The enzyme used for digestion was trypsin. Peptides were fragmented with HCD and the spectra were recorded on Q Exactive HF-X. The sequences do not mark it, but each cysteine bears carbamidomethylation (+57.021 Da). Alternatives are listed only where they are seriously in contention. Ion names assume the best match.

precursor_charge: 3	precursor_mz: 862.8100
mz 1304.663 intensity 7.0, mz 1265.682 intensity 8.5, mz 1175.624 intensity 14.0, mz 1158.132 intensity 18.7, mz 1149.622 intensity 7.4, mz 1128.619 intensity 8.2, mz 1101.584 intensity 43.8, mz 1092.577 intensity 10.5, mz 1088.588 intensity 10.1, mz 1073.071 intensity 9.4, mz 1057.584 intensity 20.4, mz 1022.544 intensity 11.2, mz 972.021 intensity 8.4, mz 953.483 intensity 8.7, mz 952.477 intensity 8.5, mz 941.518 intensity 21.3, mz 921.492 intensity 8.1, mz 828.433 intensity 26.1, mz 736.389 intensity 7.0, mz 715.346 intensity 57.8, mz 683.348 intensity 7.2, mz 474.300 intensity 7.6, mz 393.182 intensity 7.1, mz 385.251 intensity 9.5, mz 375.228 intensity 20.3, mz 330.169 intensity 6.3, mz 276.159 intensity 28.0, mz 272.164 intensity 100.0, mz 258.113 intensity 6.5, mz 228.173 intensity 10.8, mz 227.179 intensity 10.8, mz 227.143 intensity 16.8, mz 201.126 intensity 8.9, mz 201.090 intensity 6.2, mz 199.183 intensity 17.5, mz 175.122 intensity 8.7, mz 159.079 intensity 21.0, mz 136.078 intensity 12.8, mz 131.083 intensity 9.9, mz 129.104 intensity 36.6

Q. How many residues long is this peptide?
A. The peptide is 24 residues long.

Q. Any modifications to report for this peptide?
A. No modification to report.

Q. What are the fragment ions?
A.
276.16 → y2
375.23 → y3
474.30 → y4
1057.58 → y9
1128.62 → y10
1265.68 → y11
921.49 → y16++
972.02 → y17++
1022.54 → y18++
1073.07 → y19++
1101.58 → y20++
1158.13 → y21++
159.08 → b2
272.16 → b3
385.25 → b4
1092.58 → y20-H2O++
1149.62 → y21-NH3++
131.08 → a2
199.18 → int. IL-CO
227.18 → int. IL
228.17 → int. VK
136.08 → imm. Y

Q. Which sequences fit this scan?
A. SAILGTTTSYVVQHAPCNVLVVKE
Probability: 0.90

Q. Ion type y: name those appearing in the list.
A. y2, y3, y4, y9, y10, y11, y16, y17, y18, y19, y20 and y21.

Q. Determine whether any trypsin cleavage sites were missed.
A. The count is 1, after K23.

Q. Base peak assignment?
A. Peak at m/z 272.164, assigned b3: the first 3 residues (SAI), charge 1+.

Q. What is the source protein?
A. Universal stress protein (RAK27_11550, A0AAW9K6G6, Carnobacterium maltaromaticum), residues 138 to 161.